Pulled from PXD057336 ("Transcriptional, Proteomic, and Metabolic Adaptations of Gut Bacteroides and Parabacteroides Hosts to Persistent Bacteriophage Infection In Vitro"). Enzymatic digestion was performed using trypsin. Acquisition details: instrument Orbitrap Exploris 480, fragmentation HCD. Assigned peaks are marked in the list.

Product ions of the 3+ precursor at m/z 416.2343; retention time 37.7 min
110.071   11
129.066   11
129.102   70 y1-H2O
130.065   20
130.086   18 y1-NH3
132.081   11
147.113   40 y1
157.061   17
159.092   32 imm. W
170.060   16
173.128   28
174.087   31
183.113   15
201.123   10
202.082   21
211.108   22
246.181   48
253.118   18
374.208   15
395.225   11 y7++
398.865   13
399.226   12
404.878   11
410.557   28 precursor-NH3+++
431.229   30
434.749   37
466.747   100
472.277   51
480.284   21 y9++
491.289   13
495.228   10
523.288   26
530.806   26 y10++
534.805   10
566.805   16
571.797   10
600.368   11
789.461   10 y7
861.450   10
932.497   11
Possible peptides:
1. WTGLTAADKRK	90%
Modified residues: none
Theoretical neutral mass: 1245.6830 Da
Precursor error: -1.5 ppm
Cleavages seen: 4 of 10
Neutral mass: 1245.681 Da